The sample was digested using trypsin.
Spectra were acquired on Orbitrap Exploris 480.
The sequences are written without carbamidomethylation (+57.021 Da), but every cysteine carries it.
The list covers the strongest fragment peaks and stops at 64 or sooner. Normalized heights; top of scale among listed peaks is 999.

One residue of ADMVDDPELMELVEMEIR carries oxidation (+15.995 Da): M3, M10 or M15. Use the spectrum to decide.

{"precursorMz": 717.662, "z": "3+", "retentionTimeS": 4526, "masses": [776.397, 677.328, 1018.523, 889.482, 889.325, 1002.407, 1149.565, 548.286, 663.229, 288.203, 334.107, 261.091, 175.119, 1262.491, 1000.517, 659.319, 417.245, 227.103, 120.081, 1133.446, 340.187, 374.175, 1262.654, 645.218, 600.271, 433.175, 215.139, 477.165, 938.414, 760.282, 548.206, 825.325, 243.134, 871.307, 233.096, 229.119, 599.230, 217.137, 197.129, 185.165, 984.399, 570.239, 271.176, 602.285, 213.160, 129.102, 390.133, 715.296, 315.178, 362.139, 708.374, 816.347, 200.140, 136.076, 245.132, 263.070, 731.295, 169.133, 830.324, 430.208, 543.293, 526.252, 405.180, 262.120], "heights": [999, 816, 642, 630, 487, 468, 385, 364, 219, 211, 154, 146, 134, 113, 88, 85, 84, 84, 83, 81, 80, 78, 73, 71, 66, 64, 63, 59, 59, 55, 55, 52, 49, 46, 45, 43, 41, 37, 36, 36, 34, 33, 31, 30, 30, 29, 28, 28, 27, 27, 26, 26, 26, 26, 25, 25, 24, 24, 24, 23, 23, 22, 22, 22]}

The peptide is ADM(ox)VDDPELMELVEMEIR, with the modification on M3. Supporting ion data: b8 at 889.325, b9 at 1002.407 and y9 at 1149.565. Fit: M3, not M10. When tested against y5 at 677.328, y6 at 776.397 and y8 at 1018.523, the placement at M3 holds and the placement at M15 does not.

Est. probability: 99%
Explained peaks:
y1: 175.119
y2: 288.203
y3: 417.245
y4: 548.286
y5: 677.328
y6: 776.397
y7: 889.482
y8: 1018.523
y9: 1149.565
y10: 1262.654
b3: 334.107
b4: 433.175
b5: 548.206
b6: 663.229
b7: 760.282
b8: 889.325
b9: 1002.407
b10: 1133.446
b11: 1262.491
y2-NH3: 271.176
y5-H2O: 659.319
y8-H2O: 1000.517
b6-CH4SO: 599.230
b6-H2O: 645.218
b8-CH4SO: 825.325
b8-H2O: 871.307
b9-CH4SO: 938.414
b9-H2O: 984.399
a4: 405.180
internal LV-CO: 185.165
internal LV: 213.160
internal EL-CO: 215.139
internal LM-CO: 217.137
internal PE: 227.103
internal VE: 229.119
internal ME-CO: 233.096
internal EL: 243.134
internal LM: 245.132
internal ME: 261.091
internal DM(ox): 263.070
internal PEL: 340.187
internal DM(ox)V: 362.139
internal ELM: 374.175
internal EME: 390.133
internal DM(ox)VD: 477.165
internal PELME: 600.271